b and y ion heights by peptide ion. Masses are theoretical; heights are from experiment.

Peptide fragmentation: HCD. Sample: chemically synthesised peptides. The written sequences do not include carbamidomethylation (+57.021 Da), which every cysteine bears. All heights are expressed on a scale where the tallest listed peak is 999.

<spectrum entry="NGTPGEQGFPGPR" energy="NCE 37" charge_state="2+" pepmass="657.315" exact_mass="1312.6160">
<mz>172.072 175.119 273.119 329.193 426.246 521.259 573.314 630.336 758.394 887.437 944.458 1041.511</mz>
<relInt>107 86 139 59 341 219 37 246 228 116 296 999</relInt>
<ion>"b(2)" "y(1)" "b(3)" "y(3)" "y(4)" "y(10)^2" "y(5)" "y(6)" "y(7)" "y(8)" "y(9)" "y(10)"</ion>
</spectrum>

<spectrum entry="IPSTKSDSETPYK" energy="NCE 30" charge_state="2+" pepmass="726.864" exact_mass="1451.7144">
<mz>147.113 211.144 298.176 310.176 407.229 508.277 523.754 527.319 527.756 578.280 614.351 621.796 637.319 653.812 670.322 724.351 729.378 839.378 926.410 945.452 1046.500 1054.505 1155.553 1242.585 1306.616 1339.638</mz>
<relInt>56 59 27 34 190 86 5 41 21 38 6 116 6 5 999 51 25 36 163 33 73 78 65 163 18 44</relInt>
<ion>"y(1)" "b(2)" "b(3)" "y(2)" "y(3)" "y(4)" "b(10)^2" "b(5)" "y(9)^2" "y(10)^2" "b(6)" "y(11)^2" "y(5)" "b(12)^2" "y(12)^2" "y(6)" "b(7)" "y(7)" "y(8)" "b(9)" "b(10)" "y(9)" "y(10)" "y(11)" "b(12)" "y(12)"</ion>
</spectrum>

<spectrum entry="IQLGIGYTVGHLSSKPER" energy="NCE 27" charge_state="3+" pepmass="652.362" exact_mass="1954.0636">
<mz>175.119 242.150 355.234 401.214 412.255 477.262 505.773 525.340 529.309 555.307 582.361 605.831 616.341 687.362 703.373 715.873 772.415 800.926 816.457 857.468 953.516 1010.538 1109.606 1210.654</mz>
<relInt>18 329 71 23 91 7 24 44 7 27 11 54 11 96 19 509 180 999 17 410 13 30 8 6</relInt>
<ion>"y(1)" "b(2)" "b(3)" "y(3)" "b(4)" "y(8)^2" "y(9)^2" "b(5)" "y(4)" "y(10)^2" "b(6)" "y(11)^2" "y(5)" "y(12)^2" "y(6)" "y(13)^2" "y(14)^2" "y(15)^2" "y(7)" "y(16)^2" "y(8)" "y(9)" "y(10)" "y(11)"</ion>
</spectrum>

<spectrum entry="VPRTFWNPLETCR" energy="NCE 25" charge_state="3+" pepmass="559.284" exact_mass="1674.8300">
<mz>175.119 197.128 335.150 388.192 394.216 436.197 445.213 451.238 499.764 556.306 565.240 601.346 620.827 678.324 775.377 787.425 788.888 889.420 901.468</mz>
<relInt>44 17 17 999 57 235 81 447 256 53 885 92 14 264 970 208 158 45 771</relInt>
<ion>"y(1)" "b(2)" "y(2)" "y(6)^2" "b(6)^2" "y(3)" "y(7)^2" "b(7)^2" "b(8)^2" "b(9)^2" "y(4)" "b(5)" "b(10)^2" "y(5)" "y(6)" "b(6)" "y(12)^2" "y(7)" "b(7)"</ion>
</spectrum>

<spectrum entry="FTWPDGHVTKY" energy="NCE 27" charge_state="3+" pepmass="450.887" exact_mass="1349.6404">
<mz>182.081 249.123 310.176 324.179 352.690 410.203 411.224 458.730 510.292 551.769 585.291 602.293 647.351 704.373 819.400 916.452</mz>
<relInt>270 181 999 9 69 16 59 837 39 305 102 54 7 55 59 335</relInt>
<ion>"y(1)" "b(2)" "y(2)" "y(5)^2" "y(6)^2" "y(7)^2" "y(3)" "y(8)^2" "y(4)" "y(9)^2" "b(10)^2" "y(10)^2" "y(5)" "y(6)" "y(7)" "y(8)"</ion>
</spectrum>